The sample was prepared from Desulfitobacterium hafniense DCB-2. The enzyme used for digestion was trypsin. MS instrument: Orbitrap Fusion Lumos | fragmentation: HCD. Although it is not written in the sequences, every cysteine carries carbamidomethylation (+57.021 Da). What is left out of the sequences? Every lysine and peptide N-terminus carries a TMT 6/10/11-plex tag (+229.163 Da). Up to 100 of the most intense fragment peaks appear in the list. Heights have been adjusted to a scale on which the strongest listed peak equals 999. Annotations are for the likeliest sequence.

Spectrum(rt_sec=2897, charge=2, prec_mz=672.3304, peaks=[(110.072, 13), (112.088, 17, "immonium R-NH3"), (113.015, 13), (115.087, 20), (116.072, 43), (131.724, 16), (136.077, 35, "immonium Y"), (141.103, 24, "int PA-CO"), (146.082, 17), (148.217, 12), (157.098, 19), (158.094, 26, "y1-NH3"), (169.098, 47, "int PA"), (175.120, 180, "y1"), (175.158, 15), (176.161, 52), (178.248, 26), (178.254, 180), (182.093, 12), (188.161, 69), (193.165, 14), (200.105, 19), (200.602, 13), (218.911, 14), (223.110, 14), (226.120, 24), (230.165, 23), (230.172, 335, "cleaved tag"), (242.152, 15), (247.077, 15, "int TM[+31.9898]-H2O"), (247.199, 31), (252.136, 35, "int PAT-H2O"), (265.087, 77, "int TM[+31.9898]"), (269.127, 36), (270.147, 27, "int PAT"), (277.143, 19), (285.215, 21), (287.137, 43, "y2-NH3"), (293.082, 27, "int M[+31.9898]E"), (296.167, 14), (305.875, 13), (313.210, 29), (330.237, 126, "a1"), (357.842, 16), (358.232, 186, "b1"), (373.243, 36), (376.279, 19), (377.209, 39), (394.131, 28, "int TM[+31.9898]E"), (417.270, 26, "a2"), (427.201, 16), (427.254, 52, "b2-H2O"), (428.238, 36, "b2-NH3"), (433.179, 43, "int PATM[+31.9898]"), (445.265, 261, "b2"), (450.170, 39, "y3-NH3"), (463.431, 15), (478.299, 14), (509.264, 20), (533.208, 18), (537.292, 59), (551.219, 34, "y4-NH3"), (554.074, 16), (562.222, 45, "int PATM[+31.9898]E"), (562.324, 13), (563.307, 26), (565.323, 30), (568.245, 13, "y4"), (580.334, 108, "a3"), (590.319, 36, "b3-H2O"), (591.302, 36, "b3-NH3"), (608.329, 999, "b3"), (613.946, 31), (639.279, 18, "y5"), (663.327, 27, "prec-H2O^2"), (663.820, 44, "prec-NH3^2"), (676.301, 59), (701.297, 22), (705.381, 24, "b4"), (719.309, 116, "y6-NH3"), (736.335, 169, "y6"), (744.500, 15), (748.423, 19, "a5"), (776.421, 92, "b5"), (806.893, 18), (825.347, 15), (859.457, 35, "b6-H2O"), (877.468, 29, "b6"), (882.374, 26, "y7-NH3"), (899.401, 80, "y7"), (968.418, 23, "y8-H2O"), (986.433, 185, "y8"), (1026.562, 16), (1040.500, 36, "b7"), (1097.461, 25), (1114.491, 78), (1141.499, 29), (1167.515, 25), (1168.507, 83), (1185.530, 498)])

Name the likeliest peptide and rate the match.
QSYPATM[+31.9898]ER
Estimated confidence: good

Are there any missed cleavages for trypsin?
Missed cleavages: none.

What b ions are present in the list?
b1, b2, b3, b4, b5, b6 and b7.

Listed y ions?
y1, y4, y5, y6, y7 and y8.

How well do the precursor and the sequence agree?
Referenced to the computed m/z of 672.3268, the error is +5.4 ppm.